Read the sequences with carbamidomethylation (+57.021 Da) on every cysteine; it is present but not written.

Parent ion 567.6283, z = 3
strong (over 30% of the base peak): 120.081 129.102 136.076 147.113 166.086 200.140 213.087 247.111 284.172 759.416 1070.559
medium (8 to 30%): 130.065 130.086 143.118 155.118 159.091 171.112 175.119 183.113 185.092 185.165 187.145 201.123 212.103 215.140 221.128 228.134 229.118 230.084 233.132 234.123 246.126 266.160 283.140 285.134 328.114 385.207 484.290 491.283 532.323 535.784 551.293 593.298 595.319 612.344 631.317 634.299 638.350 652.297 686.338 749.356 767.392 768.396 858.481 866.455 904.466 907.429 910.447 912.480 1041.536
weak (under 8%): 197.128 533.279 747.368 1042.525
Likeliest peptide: VM[+15.9949]IGVDPDVFQSIHK
ID confidence: very high, 99%
Chemical formula: C76H121N19O23S
Precursor error: +1.6 ppm
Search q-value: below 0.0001
Source protein: RING-type E3 ubiquitin transferase (MEDL_42439, A0A8S3TKX2)
Location: 275-289
Organism: Mytilus edulis
Precursor neutral mass: 1699.863 Da
Assigned peaks: 120.081 is Imm-F, 759.416 is y6+, 129.102 is y1-H2O+, 247.111 is b2+, 284.172 is y2+, 147.113 is y1+, 1070.559 is y9+, 858.481 is y7+, 535.784 is y9++, 385.207 is int. IGVD, 266.160 is y2-H2O+, 183.113 is b2-CH4SO+, 130.086 is y1-NH3+, 484.290 is y4+, 612.344 is y5+, 631.317 is b6+, 593.298 is y10++, 595.319 is y5-NH3+, 328.114 is int. DPD

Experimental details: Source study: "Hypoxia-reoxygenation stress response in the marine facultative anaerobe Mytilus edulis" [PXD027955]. The sample was obtained from Mytilus edulis. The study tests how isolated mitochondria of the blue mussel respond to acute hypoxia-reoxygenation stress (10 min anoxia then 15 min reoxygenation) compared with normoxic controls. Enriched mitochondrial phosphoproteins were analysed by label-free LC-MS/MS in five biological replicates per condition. Digestion protease: trypsin. Spectrometer: Q Exactive.